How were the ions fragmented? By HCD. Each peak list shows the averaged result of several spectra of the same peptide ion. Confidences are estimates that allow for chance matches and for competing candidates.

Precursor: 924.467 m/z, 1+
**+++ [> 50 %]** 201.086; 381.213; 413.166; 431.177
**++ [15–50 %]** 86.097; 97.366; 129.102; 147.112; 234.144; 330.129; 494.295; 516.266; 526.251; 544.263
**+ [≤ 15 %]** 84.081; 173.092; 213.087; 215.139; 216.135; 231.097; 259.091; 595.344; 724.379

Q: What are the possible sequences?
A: AEETIFSK
Assignment confidence: firm, 99%

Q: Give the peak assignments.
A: 381.213 -> y3, 413.166 -> b4-H2O, 431.177 -> b4, 201.086 -> b2, 526.251 -> b5-H2O, 234.144 -> y2, 147.112 -> y1, 129.102 -> y1-H2O, 330.129 -> b3, 494.295 -> y4, 544.263 -> b5, 86.097 -> L/I immonium, 516.266 -> a5, 213.087 -> int ET-H2O, 84.081 -> K-NH3 immonium, 173.092 -> a2, 595.344 -> y5, 231.097 -> int ET, 215.139 -> int TI, 724.379 -> y6, 216.135 -> y2-H2O, 259.091 -> int EE